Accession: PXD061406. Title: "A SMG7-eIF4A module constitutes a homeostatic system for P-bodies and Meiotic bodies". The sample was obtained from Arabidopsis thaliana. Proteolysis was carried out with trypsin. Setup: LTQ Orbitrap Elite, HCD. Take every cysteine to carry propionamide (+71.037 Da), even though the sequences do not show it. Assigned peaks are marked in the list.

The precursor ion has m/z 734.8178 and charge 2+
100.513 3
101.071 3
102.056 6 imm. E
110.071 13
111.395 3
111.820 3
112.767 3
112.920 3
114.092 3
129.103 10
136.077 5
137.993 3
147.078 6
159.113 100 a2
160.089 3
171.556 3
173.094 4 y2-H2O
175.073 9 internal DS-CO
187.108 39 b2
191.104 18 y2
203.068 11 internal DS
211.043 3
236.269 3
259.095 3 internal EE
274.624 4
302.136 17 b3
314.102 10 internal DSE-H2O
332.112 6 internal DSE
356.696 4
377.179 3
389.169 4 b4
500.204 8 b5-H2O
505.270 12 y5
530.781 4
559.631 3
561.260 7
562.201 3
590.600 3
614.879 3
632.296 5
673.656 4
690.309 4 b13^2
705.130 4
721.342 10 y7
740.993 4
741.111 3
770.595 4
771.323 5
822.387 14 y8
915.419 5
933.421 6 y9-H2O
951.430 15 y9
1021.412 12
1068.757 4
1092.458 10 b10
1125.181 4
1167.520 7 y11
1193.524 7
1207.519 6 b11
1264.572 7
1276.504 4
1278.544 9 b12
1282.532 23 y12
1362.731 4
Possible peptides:
1. SVDSEETSEKDATA (prob. 99%)
Chemical formula: C57H93N15O30
Explained intensity: 66%
Protein: Calreticulin-2 (CRT2, Q38858)
Cleavage: one end was not made by the enzyme
Residues the ladder does not order: S1-V2, S8-E9